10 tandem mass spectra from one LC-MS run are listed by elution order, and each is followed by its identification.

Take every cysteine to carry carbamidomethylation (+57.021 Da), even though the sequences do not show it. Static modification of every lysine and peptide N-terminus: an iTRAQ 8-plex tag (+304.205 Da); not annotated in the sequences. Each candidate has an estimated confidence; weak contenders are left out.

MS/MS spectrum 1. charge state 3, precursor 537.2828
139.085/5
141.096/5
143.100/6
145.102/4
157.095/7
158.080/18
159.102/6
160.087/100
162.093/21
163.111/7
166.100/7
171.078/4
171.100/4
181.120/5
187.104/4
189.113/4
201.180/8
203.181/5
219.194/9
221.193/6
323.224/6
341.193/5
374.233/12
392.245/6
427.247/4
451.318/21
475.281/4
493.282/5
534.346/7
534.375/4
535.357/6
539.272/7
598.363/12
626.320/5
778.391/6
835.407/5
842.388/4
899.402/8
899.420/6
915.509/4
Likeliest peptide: SM(ox)STDGLM(ox)K (confidence 0.99)
Molecular formula: C52[13C]14H116N16[15N]2O23S2
Calculated monoisotopic mass: 1608.8313 Da
Matched intensity: 21%
Bond coverage: 7 of 8
Source protein: Citrate synthase, mitochondrial (Cs, Q9CZU6)
Location: 451-459
Organism: Mus musculus
Annotated peaks: 451.318 -> y1, 598.363 -> y2, 392.245 -> b1, 539.272 -> b2, 626.320 -> b3, 842.388 -> b5, 899.402 -> b6, 475.281 -> b2-CH4SO, 778.391 -> b5-CH4SO, 835.407 -> b6-CH4SO

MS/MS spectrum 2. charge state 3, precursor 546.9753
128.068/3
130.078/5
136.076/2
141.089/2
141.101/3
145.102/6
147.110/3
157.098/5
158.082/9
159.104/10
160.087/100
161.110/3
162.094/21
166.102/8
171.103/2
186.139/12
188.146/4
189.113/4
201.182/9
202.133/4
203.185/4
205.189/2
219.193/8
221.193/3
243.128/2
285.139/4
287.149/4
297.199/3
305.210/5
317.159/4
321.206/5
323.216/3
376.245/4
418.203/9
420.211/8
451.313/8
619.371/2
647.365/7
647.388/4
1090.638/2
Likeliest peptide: AGDVLEDSPK (confidence 0.90)
Molecular formula: C57[13C]14H119N17[15N]2O24
Calculated monoisotopic mass: 1637.9086 Da
Matched intensity: 9%
Bond coverage: 3 of 9
Source protein: Hepatoma-derived growth factor (Hdgf, P51859)
Location: 158-167
Organism: Mus musculus
Annotated peaks: 451.313 -> y1, 376.245 -> b1, 647.365 -> b4, 619.371 -> a4, 305.210 -> tag ion

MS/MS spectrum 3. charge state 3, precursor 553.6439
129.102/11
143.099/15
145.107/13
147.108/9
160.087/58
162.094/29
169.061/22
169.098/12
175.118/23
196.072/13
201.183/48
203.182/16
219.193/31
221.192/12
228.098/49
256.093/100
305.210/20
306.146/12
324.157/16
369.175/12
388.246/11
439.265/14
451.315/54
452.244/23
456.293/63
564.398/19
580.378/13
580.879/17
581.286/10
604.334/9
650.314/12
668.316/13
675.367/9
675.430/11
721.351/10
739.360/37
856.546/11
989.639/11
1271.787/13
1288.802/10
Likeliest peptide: M(ox)ESALDQLK (confidence 0.99)
Molecular formula: C57[13C]14H123N17[15N]2O23S
Calculated monoisotopic mass: 1657.9170 Da
Matched intensity: 24%
Bond coverage: 6 of 8
Source protein: Transaldolase (Taldo1, Q93092)
Location: 11-19
Organism: Mus musculus
Annotated peaks: 451.315 -> y1, 564.398 -> y2, 604.334 -> y8++, 452.244 -> b1, 581.286 -> b2, 668.316 -> b3, 739.360 -> b4, 675.430 -> y3-NH3, 650.314 -> b3-H2O, 721.351 -> b4-H2O, 305.210 -> tag ion

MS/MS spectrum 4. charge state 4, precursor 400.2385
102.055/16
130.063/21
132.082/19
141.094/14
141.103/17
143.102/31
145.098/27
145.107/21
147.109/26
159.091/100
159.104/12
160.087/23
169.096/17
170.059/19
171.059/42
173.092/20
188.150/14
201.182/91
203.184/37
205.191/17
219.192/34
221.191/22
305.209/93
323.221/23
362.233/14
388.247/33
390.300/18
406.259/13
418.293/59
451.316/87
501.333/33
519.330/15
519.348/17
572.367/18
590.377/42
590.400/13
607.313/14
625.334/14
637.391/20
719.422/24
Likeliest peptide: LTAEELWK (confidence 0.99)
Molecular formula: C60[13C]14H120N16[15N]2O20
Calculated monoisotopic mass: 1596.9337 Da
Matched intensity: 44%
Bond coverage: 6 of 7
Source protein: Small ribosomal subunit protein uS5m (Mrps5, Q99N87)
Location: 95-102
Organism: Mus musculus
Annotated peaks: 451.316 -> y1, 637.391 -> y2, 418.293 -> b1, 519.348 -> b2, 590.377 -> b3, 719.422 -> b4, 501.333 -> b2-H2O, 572.367 -> b3-H2O, 390.300 -> a1, 102.055 -> immonium E, 159.091 -> immonium W, 305.209 -> tag ion

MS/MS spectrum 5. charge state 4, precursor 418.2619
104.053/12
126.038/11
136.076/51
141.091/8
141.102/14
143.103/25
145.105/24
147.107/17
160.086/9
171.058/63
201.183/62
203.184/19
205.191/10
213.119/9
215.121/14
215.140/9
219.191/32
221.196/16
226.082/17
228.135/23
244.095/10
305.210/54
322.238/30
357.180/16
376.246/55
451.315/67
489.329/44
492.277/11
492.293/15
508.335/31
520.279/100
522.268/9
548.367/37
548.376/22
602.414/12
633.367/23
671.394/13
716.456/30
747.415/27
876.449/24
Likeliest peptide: AIINLAVYGK (confidence 0.99)
Molecular formula: C64[13C]14H132N18[15N]2O19
Calculated monoisotopic mass: 1669.0388 Da
Matched intensity: 33%
Bond coverage: 7 of 9
Source protein: Carboxypeptidase Q (Cpq, Q9WVJ3)
Location: 47-56
Organism: Mus musculus
Annotated peaks: 451.315 -> y1, 508.335 -> y2, 671.394 -> y3, 376.246 -> b1, 489.329 -> b2, 602.414 -> b3, 716.456 -> b4, 136.076 -> immonium Y, 305.210 -> tag ion

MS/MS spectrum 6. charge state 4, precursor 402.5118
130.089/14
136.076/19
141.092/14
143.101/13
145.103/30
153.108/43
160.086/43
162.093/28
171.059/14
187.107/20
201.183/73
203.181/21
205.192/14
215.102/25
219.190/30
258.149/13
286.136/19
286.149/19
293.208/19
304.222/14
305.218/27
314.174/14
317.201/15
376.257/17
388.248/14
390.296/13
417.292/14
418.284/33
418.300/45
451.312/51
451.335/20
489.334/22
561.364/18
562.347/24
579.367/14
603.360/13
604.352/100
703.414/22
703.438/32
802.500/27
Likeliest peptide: IADVVLLQK (confidence 0.99)
Molecular formula: C60[13C]14H131N17[15N]2O19
Calculated monoisotopic mass: 1606.0279 Da
Matched intensity: 35%
Bond coverage: 7 of 8
Source protein: Inositol 1,4,5-trisphosphate-gated calcium channel ITPR3 (Itpr3, P70227)
Location: 84-92
Organism: Mus musculus
Annotated peaks: 451.312 -> y1, 579.367 -> y2, 418.300 -> b1, 489.334 -> b2, 604.352 -> b3, 703.438 -> b4, 802.500 -> b5, 561.364 -> y2-H2O, 562.347 -> y2-NH3, 390.296 -> a1, 314.174 -> internal DVV

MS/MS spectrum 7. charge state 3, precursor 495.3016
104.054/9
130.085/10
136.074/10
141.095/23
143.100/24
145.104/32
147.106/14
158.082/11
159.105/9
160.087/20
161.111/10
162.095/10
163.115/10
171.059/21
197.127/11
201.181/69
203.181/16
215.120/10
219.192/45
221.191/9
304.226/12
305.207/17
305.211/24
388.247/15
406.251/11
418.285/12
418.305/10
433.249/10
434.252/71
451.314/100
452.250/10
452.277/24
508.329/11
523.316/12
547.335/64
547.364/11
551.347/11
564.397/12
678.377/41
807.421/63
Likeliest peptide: ELMELLK (confidence 0.99)
Molecular formula: C53[13C]14H118N14[15N]2O18S
Calculated monoisotopic mass: 1482.8941 Da
Matched intensity: 42%
Bond coverage: 6 of 6
Source protein: Lymphocyte-specific helicase (Hells, Q60848)
Location: 753-759
Organism: Mus musculus
Annotated peaks: 451.314 -> y1, 564.397 -> y2, 434.252 -> b1, 547.335 -> b2, 678.377 -> b3, 807.421 -> b4, 104.054 -> immonium M, 305.211 -> tag ion

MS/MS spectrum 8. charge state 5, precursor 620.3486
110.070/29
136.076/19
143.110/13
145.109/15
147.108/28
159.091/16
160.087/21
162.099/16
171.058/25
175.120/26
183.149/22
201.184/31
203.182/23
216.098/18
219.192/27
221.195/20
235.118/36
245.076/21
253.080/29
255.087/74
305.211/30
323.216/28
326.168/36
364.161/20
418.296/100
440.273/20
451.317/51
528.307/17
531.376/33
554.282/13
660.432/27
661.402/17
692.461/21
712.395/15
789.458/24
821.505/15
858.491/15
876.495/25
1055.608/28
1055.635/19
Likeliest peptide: LIEESPIDEVVVTNTVPHELQK (confidence 0.90)
Molecular formula: C124[13C]14H229N33[15N]2O44
Calculated monoisotopic mass: 3096.7168 Da
Matched intensity: 45%
Bond coverage: 9 of 21
Source protein: Phosphoribosyl pyrophosphate synthase-associated protein 1 (Prpsap1, Q9D0M1)
Location: 296-317
Organism: Mus musculus
Annotated peaks: 451.317 -> y1, 692.461 -> y3, 821.505 -> y4, 1055.608 -> y6, 528.307 -> y6++, 418.296 -> b1, 531.376 -> b2, 660.432 -> b3, 789.458 -> b4, 876.495 -> b5, 858.491 -> b5-H2O, 326.168 -> internal PID, 364.161 -> internal PHE, 554.282 -> internal PIDEV, 110.070 -> immonium H, 305.211 -> tag ion

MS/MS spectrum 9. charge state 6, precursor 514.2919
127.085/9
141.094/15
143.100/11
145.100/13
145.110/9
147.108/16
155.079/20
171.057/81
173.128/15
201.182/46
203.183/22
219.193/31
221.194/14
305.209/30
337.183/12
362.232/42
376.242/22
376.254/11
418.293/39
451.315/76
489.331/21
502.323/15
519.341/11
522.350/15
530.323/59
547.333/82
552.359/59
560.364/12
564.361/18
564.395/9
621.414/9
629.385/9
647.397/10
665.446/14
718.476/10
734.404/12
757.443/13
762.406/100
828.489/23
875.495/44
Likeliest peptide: GPAIGGALPGISIQGPEGNLQMPGIK (confidence 0.90)
Molecular formula: C123[13C]14H230N36[15N]2O39S
Calculated monoisotopic mass: 3079.7313 Da
Matched intensity: 26%
Bond coverage: 8 of 25
Source protein: AHNAK nucleoprotein (Ahnak, E9Q616)
Location: 5253-5278
Organism: Mus musculus
Annotated peaks: 451.315 -> y1, 564.395 -> y2, 621.414 -> y3, 718.476 -> y4, 362.232 -> b1, 530.323 -> b3, 757.443 -> b6, 828.489 -> b7, 502.323 -> a3, 305.209 -> tag ion

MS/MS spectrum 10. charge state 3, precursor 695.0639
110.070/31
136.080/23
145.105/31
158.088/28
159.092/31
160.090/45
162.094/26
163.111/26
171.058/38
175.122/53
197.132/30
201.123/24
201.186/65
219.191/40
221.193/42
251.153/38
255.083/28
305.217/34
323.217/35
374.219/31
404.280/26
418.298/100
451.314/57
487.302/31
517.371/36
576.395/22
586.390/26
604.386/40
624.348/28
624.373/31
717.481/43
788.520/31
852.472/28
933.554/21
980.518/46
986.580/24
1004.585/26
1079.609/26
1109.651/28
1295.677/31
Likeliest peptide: LVSLASEVQDLHLAQR (confidence 0.99)
Molecular formula: C84[13C]7H155N26[15N]O28
Calculated monoisotopic mass: 2082.1740 Da
Matched intensity: 53%
Bond coverage: 12 of 15
Source protein: Membrane-bound acylglycerophosphatidylinositol O-acyltransferase MBOAT7 (Mboat7, Q8CHK3)
Location: 112-127
Organism: Mus musculus
Annotated peaks: 175.122 -> y1, 374.219 -> y3, 487.302 -> y4, 624.348 -> y5, 852.472 -> y7, 980.518 -> y8, 1079.609 -> y9, 1295.677 -> y11, 418.298 -> b1, 517.371 -> b2, 604.386 -> b3, 717.481 -> b4, 788.520 -> b5, 1004.585 -> b7, 586.390 -> b3-H2O, 986.580 -> b7-H2O, 576.395 -> a3, 201.123 -> internal SL, 251.153 -> internal LH, 110.070 -> immonium H, 305.217 -> tag ion

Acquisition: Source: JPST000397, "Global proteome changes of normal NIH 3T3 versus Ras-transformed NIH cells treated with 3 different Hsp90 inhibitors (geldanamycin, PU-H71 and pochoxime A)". The sample was sourced from Mus musculus. Conditions of this sample: material: cultured fibroblast cells; time: 24 h treatment; medium: DMEM with 10% fetal bovine serum; mixed in run: normal NIH-3T3 and Ras-transformed NIH-3T3 cells treated with vehicle (DMSO), geldanamycin, PU-H71 or pochoxime A. The proteins had been digested by trypsin. Analysis was carried out on TripleTOF 5600.